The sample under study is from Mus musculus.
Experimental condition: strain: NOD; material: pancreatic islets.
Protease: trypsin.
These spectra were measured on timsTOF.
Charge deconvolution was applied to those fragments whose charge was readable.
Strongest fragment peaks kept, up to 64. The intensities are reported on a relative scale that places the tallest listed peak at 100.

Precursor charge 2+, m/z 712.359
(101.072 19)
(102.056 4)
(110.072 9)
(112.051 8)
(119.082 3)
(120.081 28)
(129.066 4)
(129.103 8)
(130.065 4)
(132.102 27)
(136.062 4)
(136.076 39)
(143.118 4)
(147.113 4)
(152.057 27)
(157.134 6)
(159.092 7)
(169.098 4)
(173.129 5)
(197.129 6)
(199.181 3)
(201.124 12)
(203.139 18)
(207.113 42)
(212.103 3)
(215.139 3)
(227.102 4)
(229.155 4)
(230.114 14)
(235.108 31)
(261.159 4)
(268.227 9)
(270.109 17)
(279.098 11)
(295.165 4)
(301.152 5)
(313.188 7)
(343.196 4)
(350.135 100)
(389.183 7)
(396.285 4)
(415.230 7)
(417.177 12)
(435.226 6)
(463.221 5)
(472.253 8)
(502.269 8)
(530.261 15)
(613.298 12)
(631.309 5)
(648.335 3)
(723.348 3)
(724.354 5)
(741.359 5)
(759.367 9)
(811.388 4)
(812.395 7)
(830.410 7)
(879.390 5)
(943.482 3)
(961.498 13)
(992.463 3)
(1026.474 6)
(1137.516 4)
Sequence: AYDLPGDFLTQAL, confident
Molecular formula: C66H98N14O21 | Calculated monoisotopic mass: 1422.7031 Da | Cleavages seen: 6 of 12 | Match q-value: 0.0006 | Source protein: E3 UFM1-protein ligase 1 (Ufl1, Q8CCJ3) | Protein positions: 145-157 | Taxon: Mus musculus | Measured neutral mass: 1422.703 Da | Termini: one end was not made by the enzyme
Ion assignments:
101.072,Imm-Q
120.081,Imm-F
132.102,y1
136.076,Imm-Y
197.129,internal LT-H2O
203.139,y2
207.113,a2
212.103,internal TQ-H2O
215.139,internal LT
230.114,internal TQ
235.108,b2
261.159,internal FL
270.109,internal PGD
279.098,internal YD
301.152,internal TQA
313.188,y3-H2O
343.196,internal LTQ
350.135,b3
417.177,internal PGDF
435.226,a4
463.221,b4
530.261,internal PGDFL
631.309,internal PGDFLT
879.390,b8
943.482,y9-H2O
961.498,y9